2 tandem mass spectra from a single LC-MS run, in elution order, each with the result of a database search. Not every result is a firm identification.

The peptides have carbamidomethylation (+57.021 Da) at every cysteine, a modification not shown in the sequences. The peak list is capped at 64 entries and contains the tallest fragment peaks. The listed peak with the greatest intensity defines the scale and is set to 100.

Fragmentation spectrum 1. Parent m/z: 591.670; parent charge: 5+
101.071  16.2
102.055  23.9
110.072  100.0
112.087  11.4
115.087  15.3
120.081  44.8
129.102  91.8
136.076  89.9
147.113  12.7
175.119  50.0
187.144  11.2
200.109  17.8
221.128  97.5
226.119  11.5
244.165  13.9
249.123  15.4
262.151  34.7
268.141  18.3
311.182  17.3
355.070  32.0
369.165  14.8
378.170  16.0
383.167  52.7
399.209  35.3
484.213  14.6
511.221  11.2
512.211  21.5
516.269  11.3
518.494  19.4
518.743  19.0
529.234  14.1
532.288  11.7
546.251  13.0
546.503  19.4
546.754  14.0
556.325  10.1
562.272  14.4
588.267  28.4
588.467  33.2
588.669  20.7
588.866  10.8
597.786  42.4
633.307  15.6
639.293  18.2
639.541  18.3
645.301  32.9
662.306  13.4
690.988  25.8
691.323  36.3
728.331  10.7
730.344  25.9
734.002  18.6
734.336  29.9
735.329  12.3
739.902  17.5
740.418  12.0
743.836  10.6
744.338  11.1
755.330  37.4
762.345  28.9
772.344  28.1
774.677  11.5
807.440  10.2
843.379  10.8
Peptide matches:
  (-17.03)-QRDEKDEHGRAYYEFREEAYHSR [0.99]
Calculated mass: 2953.3128 Da
Backbone bonds with an ion: 16 of 22
Labelled peaks: 110.072: imm(H); 136.076: imm(Y); 383.167: b3; 175.119: y1; 120.081: imm(F); 597.786: y9^2; 755.330: b6; 691.323: y16^3 M+1; 399.209: y3; 262.151: y2; 588.467: prec-NH3^5 M+1; 645.301: y15^3; 734.336: y17^3 M+1; 762.345: y6; 588.267: prec-NH3^5; 772.344: y18^3; 690.988: y16^3; 102.055: imm(E); 512.211: b4; 588.669: prec-NH3^5 M+2; 734.002: y17^3; 268.141: b2; 200.109: y3^2; 101.071: imm(Q); 378.170: b6^2; 633.307: y5; 369.165: b6-H2O^2; 484.213: a4; 562.272: y4; 662.306: y10^2; 735.329: y11-NH3^2; 774.677: b18^3; 112.087: imm(R-NH3); 511.221: b8^2; 744.338: y6-H2O; 588.866: prec-NH3^5 M+3; 743.836: y11^2

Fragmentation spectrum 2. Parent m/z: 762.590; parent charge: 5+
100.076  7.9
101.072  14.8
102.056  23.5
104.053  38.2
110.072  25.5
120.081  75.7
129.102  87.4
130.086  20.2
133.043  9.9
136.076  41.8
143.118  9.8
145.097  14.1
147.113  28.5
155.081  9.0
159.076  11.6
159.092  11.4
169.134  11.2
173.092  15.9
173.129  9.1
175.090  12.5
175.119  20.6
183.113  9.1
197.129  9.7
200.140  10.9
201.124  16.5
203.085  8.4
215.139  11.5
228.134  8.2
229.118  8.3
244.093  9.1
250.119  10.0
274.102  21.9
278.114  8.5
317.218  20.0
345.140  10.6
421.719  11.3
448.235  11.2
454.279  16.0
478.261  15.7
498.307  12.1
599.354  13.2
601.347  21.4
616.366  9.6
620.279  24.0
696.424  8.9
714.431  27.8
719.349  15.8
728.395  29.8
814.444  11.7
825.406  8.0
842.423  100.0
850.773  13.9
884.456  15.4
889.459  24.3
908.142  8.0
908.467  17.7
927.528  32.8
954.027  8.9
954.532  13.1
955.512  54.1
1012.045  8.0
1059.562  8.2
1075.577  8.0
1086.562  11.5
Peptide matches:
  VREITENLMATGDLDQDGRISFDEFIKIFHGLK at M+1 [0.60]
  VREITENLMATGDLDQ(+0.98)DGRISFDEFIKIFHGLK [0.30]
Either deamidation, or the instrument picked a heavier isotope.
Labelled peaks, taking the likeliest candidate: 129.102: y1-H2O; 120.081: b2-NH3^2; 955.512: b8; 104.053: imm(M); 927.528: a8; 728.395: b6; 147.113: y1; 714.431: y6; 110.072: imm(H); 102.056: imm(E); 274.102: int. TGD; 601.347: y5; 130.086: y1-NH3; 317.218: y3; 201.124: y5^3; 454.279: y4; 173.092: int. AT; 478.261: b8^2; 884.456: y23^3; 101.072: imm(Q); 145.097: int. AT-CO; 850.773: y22^3; 599.354: b5; 954.532: y16^2 M+1; 175.090: int. MA-CO; 498.307: b4; 159.076: int. TG; 215.139: int. IT; 1086.562: b9; 421.719: b7^2; 200.140: int. NL-CO; 345.140: int. TEN; 197.129: int. IT-H2O; 616.366: y10^2; 244.093: int. EN; 155.081: int. AT-H2O; 954.027: y16^2; 203.085: int. MA; 229.118: int. DL; 228.134: int. NL; 1075.577: y18^2; 908.142: y24^3; 825.406: b7-NH3

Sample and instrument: Source species: Homo sapiens. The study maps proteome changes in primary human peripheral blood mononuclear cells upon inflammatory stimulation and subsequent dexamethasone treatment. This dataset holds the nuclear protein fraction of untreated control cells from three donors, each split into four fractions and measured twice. Recorded for this sample: material: peripheral blood mononuclear cells; treatment: untreated control; extract: nuclear proteins; method: Q Exactive LC-MS/MS. The protein sample was treated with trypsin for digestion. Ion dissociation was performed by HCD.